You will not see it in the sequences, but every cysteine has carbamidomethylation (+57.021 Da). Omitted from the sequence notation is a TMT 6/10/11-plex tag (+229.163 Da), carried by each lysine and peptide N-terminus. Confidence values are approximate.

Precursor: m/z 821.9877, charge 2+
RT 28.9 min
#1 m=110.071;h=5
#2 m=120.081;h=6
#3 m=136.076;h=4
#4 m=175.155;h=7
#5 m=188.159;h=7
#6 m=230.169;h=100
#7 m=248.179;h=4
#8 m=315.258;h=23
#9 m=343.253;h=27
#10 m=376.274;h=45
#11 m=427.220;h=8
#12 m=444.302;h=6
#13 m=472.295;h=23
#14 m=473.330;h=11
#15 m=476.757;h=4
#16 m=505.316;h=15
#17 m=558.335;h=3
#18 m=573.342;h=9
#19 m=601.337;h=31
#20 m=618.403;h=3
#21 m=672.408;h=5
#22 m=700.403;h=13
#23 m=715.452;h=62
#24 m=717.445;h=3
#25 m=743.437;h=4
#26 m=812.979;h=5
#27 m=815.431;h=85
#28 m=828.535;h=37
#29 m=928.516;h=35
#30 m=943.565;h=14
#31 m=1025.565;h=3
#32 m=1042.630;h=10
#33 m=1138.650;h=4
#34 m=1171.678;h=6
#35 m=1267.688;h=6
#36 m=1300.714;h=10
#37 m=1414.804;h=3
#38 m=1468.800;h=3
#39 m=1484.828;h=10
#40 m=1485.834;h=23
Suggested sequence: IEEVDLPLEK (confidence 0.99)
PTMs: only the fixed ones
Precursor error: +0.8 ppm
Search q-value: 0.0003
Protein's organism: Gallus gallus
Labelled peaks:
#1 m=110.071;h=5 (none)
#2 m=120.081;h=6 (none)
#3 m=136.076;h=4 (none)
#4 m=175.155;h=7 (none)
#5 m=188.159;h=7 (none)
#6 m=230.169;h=100 (intact tag)
#7 m=248.179;h=4 (none)
#8 m=315.258;h=23 (a1+)
#9 m=343.253;h=27 (b1+)
#10 m=376.274;h=45 (y1+)
#11 m=427.220;h=8 (none)
#12 m=444.302;h=6 (a2+)
#13 m=472.295;h=23 (b2+)
#14 m=473.330;h=11 (none)
#15 m=476.757;h=4 (none)
#16 m=505.316;h=15 (y2+)
#17 m=558.335;h=3 (none)
#18 m=573.342;h=9 (a3+)
#19 m=601.337;h=31 (b3+)
#20 m=618.403;h=3 (y3+)
#21 m=672.408;h=5 (a4+)
#22 m=700.403;h=13 (b4+)
#23 m=715.452;h=62 (y4+)
#24 m=717.445;h=3 (none)
#25 m=743.437;h=4 (none)
#26 m=812.979;h=5 (p-H2O++)
#27 m=815.431;h=85 (b5+)
#28 m=828.535;h=37 (y5+)
#29 m=928.516;h=35 (b6+)
#30 m=943.565;h=14 (y6+)
#31 m=1025.565;h=3 (b7+)
#32 m=1042.630;h=10 (y7+)
#33 m=1138.650;h=4 (b8+)
#34 m=1171.678;h=6 (y8+)
#35 m=1267.688;h=6 (b9+)
#36 m=1300.714;h=10 (y9+)
#37 m=1414.804;h=3 (none)
#38 m=1468.800;h=3 (none)
#39 m=1484.828;h=10 (none)
#40 m=1485.834;h=23 (none)

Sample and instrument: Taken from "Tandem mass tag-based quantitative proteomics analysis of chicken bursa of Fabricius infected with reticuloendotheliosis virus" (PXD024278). Sampled organism(s): Gallus gallus. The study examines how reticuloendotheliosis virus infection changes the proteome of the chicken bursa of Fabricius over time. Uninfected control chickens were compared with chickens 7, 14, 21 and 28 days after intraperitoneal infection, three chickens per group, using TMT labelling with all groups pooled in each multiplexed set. Protein digestion was performed with trypsin. Acquisition: HCD on Q Exactive Plus.